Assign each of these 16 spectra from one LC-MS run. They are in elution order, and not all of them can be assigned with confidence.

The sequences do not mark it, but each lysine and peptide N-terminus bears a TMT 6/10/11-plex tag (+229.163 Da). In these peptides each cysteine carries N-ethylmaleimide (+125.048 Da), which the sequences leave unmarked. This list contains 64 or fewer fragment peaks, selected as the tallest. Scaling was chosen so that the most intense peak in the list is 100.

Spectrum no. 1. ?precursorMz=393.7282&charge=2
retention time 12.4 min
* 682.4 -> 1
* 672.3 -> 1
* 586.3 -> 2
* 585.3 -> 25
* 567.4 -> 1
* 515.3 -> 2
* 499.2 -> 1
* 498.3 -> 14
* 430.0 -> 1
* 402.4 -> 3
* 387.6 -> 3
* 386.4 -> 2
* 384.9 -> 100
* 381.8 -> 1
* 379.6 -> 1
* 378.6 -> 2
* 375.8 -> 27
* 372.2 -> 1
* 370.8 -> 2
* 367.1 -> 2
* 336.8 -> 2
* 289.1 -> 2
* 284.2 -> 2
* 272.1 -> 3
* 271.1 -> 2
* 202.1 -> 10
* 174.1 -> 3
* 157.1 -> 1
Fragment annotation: none
Rank 1: no peptide assigned

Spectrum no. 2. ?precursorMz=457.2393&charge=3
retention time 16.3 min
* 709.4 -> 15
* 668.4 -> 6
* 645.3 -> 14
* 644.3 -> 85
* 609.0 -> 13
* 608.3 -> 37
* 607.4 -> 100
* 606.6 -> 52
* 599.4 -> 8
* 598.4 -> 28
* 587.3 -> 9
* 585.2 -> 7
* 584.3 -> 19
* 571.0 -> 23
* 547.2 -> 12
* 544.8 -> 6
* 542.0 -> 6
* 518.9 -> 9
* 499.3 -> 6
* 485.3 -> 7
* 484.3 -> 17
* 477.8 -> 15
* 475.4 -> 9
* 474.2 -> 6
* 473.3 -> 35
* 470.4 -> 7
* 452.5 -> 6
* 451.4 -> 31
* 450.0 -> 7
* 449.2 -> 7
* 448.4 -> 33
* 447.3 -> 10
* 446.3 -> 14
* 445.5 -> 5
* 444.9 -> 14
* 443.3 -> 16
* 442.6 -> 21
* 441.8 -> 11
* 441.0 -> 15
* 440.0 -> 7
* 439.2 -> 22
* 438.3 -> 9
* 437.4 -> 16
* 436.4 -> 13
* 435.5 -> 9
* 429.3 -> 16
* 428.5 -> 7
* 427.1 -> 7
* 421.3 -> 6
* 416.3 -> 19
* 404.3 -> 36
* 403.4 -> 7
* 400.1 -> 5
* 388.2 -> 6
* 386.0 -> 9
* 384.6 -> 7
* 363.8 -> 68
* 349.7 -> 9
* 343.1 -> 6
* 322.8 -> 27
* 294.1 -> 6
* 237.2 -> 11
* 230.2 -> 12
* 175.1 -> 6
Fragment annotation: 175.1 -> y1; 322.8 -> y5 2+; 363.8 -> b4 2+; 388.2 -> a1; 416.3 -> b1; 441.0 -> b6 2+; 451.4 -> prec-H2O 3+; 473.3 -> b2; 474.2 -> b2 isotope; 475.4 -> b7-H2O 2+; 477.8 -> y8 2+; 484.3 -> b7 2+; 547.2 -> y4; 598.4 -> b8 2+; 644.3 -> y5; 645.3 -> y5 isotope
Rank 1: WGPRPGSCR
Estimated confidence: probable

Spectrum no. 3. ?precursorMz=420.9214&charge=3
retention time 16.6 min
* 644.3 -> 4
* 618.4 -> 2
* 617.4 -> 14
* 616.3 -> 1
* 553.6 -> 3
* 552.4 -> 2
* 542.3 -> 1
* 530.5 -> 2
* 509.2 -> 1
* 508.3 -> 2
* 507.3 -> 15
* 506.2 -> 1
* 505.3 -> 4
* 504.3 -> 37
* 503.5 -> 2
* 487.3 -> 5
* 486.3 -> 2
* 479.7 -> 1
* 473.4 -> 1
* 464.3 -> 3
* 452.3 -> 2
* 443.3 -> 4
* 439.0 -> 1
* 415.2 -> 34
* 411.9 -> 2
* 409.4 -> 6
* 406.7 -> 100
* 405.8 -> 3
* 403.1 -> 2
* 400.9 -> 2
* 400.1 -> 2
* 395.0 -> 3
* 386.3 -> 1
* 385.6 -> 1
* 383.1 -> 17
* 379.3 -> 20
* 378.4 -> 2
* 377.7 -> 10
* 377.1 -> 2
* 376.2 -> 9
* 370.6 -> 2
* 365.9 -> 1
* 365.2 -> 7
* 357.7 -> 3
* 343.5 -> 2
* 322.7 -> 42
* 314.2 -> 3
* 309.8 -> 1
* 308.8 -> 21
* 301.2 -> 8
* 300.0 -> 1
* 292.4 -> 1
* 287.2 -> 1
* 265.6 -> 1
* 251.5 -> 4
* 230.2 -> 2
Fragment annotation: 301.2 -> b5 2+; 376.2 -> y1; 377.1 -> y1 isotope; 379.3 -> b6 2+ or y5-H2O 2+; 415.2 -> prec-H2O 3+; 452.3 -> y7 2+; 504.3 -> y3; 505.3 -> y3 isotope
Rank 1: GAAGDRGAK
Estimated confidence: unlikely

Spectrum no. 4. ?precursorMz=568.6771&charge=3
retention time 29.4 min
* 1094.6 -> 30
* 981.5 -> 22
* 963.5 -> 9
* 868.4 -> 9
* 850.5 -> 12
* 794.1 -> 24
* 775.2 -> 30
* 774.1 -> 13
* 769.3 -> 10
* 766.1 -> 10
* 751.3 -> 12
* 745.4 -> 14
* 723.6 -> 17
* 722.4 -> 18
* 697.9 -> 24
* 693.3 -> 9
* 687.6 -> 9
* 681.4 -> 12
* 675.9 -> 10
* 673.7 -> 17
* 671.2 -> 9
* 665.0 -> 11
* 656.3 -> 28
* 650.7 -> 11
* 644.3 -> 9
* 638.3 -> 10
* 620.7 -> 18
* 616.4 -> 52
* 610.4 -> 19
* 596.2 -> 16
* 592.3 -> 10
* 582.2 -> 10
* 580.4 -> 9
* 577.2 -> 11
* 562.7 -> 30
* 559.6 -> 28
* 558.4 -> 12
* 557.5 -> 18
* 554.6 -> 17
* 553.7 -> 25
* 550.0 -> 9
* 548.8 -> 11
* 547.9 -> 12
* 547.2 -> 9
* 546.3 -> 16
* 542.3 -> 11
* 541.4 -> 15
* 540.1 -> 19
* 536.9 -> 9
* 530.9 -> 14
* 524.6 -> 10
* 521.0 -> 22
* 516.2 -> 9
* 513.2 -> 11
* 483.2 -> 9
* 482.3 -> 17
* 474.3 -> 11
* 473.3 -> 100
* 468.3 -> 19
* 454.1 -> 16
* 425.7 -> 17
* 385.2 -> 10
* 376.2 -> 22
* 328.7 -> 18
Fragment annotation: 376.2 -> y1; 473.3 -> y2; 474.3 -> y2 isotope; 547.9 -> b8 2+; 592.3 -> y3-H2O; 610.4 -> y3; 616.4 -> b9 2+; 665.0 -> b10 2+; 850.5 -> b6-H2O; 868.4 -> b6; 963.5 -> b7-H2O; 981.5 -> b7; 1094.6 -> b8
Rank 1: STYSISIIHPK
Estimated confidence: probable

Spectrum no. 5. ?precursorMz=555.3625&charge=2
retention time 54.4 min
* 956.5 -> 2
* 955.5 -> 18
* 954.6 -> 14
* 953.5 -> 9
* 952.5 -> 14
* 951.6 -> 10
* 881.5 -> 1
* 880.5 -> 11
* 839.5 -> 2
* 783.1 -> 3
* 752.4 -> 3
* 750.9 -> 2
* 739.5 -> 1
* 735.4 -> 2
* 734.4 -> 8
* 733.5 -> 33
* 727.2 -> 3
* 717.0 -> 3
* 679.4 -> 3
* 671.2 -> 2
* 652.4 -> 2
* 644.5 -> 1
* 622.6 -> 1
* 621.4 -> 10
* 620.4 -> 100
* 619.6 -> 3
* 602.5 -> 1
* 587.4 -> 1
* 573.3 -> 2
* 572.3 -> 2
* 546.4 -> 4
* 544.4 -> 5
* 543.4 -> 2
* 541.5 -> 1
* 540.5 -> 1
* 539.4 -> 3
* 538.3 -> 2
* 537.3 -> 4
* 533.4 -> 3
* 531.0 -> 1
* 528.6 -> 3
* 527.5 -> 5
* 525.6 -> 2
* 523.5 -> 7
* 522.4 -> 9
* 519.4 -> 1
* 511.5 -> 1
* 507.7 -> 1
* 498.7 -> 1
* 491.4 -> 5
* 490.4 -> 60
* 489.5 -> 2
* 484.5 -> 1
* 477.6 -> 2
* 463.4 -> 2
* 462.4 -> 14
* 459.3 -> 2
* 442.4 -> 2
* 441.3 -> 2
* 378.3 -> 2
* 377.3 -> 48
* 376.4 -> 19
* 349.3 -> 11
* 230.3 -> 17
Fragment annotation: 546.4 -> prec-H2O 2+
Rank 1: HVRLLSR
Estimated confidence: unlikely

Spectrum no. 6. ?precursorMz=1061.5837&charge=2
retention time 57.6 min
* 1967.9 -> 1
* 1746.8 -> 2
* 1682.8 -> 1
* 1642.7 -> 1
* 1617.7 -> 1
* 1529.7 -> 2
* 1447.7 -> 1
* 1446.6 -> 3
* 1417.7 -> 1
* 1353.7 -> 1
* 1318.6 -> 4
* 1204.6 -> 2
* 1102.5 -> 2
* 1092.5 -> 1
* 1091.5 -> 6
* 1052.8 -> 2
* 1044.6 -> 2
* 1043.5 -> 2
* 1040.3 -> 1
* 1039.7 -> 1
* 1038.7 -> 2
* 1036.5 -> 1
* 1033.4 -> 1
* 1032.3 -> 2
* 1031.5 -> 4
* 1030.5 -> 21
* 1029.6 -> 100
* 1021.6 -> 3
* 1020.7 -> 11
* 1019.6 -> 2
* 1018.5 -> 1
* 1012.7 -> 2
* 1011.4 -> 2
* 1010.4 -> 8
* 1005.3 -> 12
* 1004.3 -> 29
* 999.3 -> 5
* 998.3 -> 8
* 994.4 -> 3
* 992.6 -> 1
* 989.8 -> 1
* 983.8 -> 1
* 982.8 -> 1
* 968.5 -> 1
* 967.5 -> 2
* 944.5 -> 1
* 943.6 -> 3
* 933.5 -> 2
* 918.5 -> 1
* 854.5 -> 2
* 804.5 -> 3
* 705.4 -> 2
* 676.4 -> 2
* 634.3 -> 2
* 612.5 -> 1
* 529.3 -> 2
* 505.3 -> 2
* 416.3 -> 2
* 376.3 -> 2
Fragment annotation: none
Rank 1: no peptide assigned

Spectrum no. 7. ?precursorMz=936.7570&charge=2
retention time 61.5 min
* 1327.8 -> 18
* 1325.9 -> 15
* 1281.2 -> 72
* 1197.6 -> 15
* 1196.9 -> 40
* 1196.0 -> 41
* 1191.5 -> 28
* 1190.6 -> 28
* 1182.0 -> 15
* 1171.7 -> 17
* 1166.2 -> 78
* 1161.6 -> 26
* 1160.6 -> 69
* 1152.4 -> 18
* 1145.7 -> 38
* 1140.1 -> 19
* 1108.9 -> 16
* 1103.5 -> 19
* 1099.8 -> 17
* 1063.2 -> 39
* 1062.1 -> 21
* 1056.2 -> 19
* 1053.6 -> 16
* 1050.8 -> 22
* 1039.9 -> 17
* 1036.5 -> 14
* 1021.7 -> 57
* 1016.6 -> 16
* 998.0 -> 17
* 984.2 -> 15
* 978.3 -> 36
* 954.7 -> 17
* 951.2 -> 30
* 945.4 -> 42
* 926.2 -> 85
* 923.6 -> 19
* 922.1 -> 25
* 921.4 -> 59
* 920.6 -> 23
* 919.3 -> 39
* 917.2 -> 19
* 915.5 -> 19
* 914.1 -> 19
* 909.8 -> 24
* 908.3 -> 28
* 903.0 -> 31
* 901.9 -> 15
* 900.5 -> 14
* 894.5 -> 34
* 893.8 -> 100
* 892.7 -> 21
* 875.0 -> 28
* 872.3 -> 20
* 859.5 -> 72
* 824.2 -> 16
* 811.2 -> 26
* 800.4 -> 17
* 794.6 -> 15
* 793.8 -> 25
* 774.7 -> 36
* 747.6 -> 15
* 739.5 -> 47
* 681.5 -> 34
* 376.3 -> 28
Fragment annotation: none
Rank 1: no peptide assigned

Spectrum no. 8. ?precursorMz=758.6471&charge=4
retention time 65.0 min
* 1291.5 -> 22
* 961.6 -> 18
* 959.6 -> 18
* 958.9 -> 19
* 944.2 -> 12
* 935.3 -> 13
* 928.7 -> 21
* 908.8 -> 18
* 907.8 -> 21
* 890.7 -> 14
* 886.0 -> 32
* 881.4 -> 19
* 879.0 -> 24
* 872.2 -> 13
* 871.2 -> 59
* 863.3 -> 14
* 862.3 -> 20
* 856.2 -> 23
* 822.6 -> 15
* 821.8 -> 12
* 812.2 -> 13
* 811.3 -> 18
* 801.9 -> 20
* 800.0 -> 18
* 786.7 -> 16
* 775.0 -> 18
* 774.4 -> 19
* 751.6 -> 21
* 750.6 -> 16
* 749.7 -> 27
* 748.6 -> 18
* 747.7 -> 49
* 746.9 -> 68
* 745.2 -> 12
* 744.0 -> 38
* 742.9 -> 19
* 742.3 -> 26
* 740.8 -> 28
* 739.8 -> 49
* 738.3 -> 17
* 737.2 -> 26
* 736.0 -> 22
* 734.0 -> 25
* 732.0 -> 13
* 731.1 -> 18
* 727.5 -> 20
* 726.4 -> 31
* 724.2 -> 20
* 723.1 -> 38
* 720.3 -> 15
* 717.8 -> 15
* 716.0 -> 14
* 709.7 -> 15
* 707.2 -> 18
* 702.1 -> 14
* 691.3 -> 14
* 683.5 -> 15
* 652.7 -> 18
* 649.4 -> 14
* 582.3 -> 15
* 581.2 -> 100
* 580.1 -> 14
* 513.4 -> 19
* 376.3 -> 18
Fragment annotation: 376.3 -> y1; 513.4 -> y2; 581.2 -> y14 3+; 702.1 -> y10 2+; 822.6 -> y13 2+; 862.3 -> b4; 863.3 -> b4 isotope; 871.2 -> y14 2+; 886.0 -> y21 3+; 928.7 -> y15 2+; 1291.5 -> b8
Rank 1: FCEQVNTDPSGPTHAPWLLAHK
Estimated confidence: possible

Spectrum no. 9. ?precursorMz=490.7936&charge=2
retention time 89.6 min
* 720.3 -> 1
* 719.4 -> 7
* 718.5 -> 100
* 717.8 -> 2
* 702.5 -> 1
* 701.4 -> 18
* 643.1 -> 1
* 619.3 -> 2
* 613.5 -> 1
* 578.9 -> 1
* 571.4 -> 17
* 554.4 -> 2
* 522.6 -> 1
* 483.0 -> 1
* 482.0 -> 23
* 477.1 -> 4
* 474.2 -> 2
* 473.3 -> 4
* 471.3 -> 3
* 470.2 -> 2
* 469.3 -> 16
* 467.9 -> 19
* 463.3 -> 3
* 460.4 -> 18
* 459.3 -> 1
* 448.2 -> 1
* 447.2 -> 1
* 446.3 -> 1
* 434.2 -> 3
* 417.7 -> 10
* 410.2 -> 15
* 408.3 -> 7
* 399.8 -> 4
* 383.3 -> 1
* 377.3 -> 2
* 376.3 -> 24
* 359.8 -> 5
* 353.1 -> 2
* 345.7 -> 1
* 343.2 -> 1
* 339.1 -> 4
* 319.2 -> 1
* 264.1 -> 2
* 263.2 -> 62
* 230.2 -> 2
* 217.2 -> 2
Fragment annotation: none
Rank 1: unidentified

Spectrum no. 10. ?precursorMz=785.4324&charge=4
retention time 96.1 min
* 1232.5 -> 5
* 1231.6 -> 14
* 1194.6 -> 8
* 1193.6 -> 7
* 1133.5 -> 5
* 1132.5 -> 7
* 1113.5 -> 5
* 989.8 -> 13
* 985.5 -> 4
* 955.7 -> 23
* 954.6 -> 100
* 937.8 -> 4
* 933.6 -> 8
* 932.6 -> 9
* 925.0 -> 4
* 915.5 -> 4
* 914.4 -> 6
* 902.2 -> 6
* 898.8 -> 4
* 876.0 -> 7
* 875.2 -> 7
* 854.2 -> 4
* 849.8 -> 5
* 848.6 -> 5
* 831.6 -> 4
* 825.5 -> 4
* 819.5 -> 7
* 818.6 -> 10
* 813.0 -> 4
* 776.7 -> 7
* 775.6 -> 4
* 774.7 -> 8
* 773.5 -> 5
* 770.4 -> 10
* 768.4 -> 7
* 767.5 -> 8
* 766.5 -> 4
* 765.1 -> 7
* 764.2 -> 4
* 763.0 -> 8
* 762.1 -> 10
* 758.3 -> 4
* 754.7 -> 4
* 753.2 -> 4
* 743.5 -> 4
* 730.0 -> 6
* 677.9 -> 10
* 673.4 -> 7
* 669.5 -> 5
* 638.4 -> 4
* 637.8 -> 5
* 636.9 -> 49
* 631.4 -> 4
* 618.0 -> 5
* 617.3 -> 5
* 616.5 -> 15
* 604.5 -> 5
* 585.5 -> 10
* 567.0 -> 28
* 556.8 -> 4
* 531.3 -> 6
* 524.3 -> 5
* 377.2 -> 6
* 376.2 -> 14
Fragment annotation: 376.2 -> y1; 567.0 -> b8 2+; 616.5 -> b9 2+; 636.9 -> y13 3+; 677.9 -> y8 2+; 762.1 -> b12-H2O 2+; 818.6 -> b13-H2O 2+ or y17 3+; 848.6 -> y11 2+; 914.4 -> b6; 915.5 -> b6 isotope; 932.6 -> b15-H2O 2+; 954.6 -> y13 2+; 1132.5 -> b8; 1133.5 -> b8 isotope; 1231.6 -> b9; 1232.5 -> b9 isotope
Rank 1: ANASICFAVPDPLMPDPSKQPK
Estimated confidence: probable

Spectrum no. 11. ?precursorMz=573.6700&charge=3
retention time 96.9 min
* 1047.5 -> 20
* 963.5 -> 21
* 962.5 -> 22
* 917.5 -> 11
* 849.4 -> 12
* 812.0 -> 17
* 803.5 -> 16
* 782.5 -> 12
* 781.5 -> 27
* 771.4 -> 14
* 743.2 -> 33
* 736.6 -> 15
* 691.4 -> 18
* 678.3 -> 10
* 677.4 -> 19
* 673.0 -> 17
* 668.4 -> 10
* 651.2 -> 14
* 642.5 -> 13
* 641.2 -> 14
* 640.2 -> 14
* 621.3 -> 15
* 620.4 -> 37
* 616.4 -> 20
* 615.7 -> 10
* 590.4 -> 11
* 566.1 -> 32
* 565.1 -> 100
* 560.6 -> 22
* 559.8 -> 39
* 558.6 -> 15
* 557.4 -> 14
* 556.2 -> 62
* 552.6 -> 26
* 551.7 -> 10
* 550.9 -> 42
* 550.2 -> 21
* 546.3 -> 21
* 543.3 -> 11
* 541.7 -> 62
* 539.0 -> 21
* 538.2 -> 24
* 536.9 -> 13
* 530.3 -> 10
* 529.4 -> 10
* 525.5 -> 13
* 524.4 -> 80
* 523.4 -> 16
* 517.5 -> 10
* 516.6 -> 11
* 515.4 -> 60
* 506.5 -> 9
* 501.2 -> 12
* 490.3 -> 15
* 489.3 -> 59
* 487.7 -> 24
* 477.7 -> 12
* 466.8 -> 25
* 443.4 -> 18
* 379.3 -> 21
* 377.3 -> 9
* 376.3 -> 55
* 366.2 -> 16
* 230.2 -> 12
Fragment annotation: none
Rank 1: no peptide assigned

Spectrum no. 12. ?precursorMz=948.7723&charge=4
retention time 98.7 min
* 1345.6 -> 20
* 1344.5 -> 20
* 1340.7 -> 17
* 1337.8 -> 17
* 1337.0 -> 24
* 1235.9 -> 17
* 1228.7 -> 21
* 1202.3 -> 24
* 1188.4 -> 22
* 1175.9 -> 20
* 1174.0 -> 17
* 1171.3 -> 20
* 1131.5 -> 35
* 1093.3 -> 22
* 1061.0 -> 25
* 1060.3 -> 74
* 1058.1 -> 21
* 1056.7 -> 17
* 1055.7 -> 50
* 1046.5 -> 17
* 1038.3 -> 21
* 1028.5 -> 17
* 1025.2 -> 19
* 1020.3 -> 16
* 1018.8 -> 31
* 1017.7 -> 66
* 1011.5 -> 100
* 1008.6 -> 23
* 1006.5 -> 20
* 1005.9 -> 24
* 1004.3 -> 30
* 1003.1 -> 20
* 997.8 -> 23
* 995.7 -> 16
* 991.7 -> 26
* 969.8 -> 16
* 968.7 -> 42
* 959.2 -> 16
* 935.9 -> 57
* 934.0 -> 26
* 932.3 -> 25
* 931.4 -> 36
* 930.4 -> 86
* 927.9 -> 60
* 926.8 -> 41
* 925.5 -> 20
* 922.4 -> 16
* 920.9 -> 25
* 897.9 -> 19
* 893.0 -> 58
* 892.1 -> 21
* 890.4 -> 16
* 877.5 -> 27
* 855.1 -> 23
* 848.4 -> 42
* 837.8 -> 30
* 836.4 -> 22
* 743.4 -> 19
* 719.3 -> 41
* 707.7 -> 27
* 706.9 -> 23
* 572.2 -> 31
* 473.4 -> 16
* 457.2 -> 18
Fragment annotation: none
Rank 1: none found

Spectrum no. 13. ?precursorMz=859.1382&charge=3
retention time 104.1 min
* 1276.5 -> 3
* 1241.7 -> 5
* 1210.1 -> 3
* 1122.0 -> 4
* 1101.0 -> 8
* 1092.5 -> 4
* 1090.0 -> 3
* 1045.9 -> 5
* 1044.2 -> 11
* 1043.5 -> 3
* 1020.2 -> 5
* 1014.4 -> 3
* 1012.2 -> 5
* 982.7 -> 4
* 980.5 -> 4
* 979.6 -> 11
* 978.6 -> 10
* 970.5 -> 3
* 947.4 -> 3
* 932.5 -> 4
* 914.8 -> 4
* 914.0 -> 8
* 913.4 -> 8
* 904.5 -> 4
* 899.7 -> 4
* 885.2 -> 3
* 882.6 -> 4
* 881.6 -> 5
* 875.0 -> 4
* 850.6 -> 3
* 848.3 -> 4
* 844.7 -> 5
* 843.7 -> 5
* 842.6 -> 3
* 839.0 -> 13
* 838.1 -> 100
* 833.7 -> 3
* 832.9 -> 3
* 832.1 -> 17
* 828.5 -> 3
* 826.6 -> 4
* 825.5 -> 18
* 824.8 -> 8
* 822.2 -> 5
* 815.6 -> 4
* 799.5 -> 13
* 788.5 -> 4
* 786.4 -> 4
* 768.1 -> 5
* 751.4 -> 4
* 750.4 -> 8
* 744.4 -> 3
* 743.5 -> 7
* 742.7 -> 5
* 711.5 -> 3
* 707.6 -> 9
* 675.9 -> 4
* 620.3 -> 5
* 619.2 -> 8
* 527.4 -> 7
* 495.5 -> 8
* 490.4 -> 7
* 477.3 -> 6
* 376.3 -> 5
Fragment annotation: 376.3 -> y1; 490.4 -> y2; 619.2 -> y3; 707.6 -> b8 2+; 750.4 -> y4; 751.4 -> y4 isotope; 799.5 -> b10 2+; 913.4 -> b12 2+; 978.6 -> y6
Rank 1: M[+15.9949]KGFDVFNALDLMENK
Estimated confidence: probable

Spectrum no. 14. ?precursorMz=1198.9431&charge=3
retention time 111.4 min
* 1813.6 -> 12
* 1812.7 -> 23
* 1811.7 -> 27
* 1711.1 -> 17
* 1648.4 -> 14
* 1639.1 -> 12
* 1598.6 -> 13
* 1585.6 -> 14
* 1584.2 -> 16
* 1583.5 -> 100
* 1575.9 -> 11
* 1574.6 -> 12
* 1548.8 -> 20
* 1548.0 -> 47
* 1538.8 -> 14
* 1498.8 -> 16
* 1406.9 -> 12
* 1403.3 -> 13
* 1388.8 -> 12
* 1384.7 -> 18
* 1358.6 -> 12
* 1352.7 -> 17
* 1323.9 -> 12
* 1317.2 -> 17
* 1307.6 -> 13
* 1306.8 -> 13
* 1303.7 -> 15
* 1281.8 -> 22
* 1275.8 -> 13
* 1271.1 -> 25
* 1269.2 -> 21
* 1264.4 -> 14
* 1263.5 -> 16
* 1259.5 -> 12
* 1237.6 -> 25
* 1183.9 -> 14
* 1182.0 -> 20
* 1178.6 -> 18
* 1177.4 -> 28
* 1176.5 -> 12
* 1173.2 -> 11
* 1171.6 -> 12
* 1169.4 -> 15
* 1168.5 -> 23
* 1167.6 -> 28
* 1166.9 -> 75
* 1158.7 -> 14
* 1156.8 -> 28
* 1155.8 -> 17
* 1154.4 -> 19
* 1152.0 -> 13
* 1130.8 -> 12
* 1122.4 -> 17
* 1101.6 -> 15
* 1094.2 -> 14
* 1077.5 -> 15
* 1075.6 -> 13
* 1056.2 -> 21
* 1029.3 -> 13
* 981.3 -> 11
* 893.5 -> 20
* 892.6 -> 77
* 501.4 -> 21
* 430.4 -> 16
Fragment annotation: none
Rank 1: unassigned

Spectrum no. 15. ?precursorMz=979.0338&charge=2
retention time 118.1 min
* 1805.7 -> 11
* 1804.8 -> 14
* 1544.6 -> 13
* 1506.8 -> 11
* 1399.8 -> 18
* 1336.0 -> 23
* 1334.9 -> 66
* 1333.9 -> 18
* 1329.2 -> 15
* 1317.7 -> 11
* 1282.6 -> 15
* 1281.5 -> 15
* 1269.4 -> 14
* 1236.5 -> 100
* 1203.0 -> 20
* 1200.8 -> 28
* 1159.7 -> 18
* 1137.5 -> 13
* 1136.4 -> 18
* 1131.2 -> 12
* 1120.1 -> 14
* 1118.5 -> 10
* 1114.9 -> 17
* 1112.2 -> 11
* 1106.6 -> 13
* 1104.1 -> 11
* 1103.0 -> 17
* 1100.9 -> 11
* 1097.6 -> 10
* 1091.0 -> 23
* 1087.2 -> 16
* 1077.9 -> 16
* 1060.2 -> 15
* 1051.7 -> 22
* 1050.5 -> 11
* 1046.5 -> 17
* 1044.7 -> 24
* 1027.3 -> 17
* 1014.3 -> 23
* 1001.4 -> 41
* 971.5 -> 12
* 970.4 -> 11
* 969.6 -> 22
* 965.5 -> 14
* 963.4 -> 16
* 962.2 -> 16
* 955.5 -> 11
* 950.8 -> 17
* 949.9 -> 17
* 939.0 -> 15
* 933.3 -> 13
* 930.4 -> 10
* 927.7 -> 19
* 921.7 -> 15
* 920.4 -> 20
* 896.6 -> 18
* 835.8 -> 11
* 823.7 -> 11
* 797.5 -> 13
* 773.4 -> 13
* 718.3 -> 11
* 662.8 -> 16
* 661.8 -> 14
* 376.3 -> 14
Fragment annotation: none
Rank 1: no reliable match

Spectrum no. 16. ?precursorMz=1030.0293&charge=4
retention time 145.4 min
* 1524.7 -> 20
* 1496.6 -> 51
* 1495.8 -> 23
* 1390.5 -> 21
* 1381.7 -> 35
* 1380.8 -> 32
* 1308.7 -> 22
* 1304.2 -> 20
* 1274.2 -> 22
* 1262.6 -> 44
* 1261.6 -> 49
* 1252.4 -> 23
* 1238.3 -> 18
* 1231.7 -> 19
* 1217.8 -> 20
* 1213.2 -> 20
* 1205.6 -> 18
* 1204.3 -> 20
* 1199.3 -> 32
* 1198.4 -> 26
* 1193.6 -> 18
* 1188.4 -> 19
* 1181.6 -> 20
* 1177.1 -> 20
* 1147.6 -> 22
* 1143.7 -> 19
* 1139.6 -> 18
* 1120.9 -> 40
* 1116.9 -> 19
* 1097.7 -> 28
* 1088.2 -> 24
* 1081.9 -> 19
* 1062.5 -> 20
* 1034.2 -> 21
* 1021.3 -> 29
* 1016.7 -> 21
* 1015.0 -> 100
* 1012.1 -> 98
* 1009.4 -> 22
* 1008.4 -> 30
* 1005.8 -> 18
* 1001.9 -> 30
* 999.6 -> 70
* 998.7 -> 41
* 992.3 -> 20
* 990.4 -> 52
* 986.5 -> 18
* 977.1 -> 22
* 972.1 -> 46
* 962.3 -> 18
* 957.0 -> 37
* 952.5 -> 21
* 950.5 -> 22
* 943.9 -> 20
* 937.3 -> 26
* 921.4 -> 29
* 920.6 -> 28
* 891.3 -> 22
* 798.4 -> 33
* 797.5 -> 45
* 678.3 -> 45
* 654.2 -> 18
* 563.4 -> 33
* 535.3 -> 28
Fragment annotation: none
Rank 1: no reliable match

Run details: Sampled organism(s): Mus musculus. Digestion protease: trypsin. Instrument and fragmentation method: LTQ Orbitrap Velos, CID. Low-resolution MS/MS; allow 0.5 m/z on fragment masses.